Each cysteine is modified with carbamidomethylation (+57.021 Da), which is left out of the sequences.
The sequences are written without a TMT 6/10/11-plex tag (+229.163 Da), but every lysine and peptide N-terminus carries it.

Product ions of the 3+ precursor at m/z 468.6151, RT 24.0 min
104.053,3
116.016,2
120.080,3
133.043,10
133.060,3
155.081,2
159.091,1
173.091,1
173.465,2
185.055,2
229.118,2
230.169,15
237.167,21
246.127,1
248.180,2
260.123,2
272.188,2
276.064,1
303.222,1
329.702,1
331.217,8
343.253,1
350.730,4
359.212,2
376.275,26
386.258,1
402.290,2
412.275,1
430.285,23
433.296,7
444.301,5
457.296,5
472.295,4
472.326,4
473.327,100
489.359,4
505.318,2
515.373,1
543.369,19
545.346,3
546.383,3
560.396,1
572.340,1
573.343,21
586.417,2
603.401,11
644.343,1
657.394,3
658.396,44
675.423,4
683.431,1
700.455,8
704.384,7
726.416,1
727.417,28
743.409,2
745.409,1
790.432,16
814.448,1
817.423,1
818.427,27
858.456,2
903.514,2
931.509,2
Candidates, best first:
- TVLDCLPK [99%]
Calculated monoisotopic mass: 1402.8260 Da
Precursor mass error: -1.8 ppm
Matched intensity: 66%
Source protein: Chromosome disjunction protein 3 (CTHT_0060020, G0SEX3)
Residues: 490-497
Taxon: Chaetomium thermophilum
Order not fixed by the main ion series: none
Explained peaks: {"y1": 376.275, "y2": 473.327, "y2^2": 237.167, "y3": 586.417, "b1": 331.217, "b2": 430.285, "b3": 543.369, "b4": 658.396, "b5": 818.427, "b6": 931.509, "b2-18": 412.275, "a1": 303.222, "a2": 402.290, "a3": 515.373, "a5": 790.432, "a6": 903.514, "int. LD": 229.118, "int. DC": 276.064, "C(cam) immonium": 133.043, "tag ion": 230.169}

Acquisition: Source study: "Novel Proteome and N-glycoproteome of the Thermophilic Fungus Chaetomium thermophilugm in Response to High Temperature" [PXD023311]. The sample was taken from Thermochaetoides thermophila. Sample conditions: strain: CGMCC 3.17990; material: mycelium; medium: CCM medium; time: 3 days growth; temperature: 30, 50 and 55 °C mixed in one TMT set; fraction: 12. Proteins were proteolysed with trypsin. Spectra were recorded on Q Exactive Plus using HCD fragmentation.